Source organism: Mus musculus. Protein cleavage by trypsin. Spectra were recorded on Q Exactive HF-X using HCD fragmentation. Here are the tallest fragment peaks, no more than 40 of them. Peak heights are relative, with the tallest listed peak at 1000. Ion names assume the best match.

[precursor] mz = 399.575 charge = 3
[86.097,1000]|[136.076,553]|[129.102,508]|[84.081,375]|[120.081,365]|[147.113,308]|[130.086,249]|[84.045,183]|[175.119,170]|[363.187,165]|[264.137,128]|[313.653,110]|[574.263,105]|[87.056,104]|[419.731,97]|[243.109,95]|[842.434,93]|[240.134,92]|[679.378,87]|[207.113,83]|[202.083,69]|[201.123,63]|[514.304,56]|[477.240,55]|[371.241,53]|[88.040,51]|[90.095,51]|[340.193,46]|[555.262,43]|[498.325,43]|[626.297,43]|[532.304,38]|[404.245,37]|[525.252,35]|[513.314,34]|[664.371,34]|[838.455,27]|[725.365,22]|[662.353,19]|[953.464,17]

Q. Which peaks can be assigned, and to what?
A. 84.08: K-NH3 immonium; 86.10: L/I immonium; 129.10: y1-H2O; 130.09: y1-NH3; 147.11: y1; 313.65: b6^2+; 363.19: b7^2+; 419.73: b8^2+; 555.26: b5; 626.30: b6; 725.37: b7; 838.46: b8

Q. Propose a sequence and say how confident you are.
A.
#1 SSRSHAVLLVK	confident

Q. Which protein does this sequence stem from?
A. Kinesin-like protein KIF22 (Kif22, Q3V300), residues 238 to 248.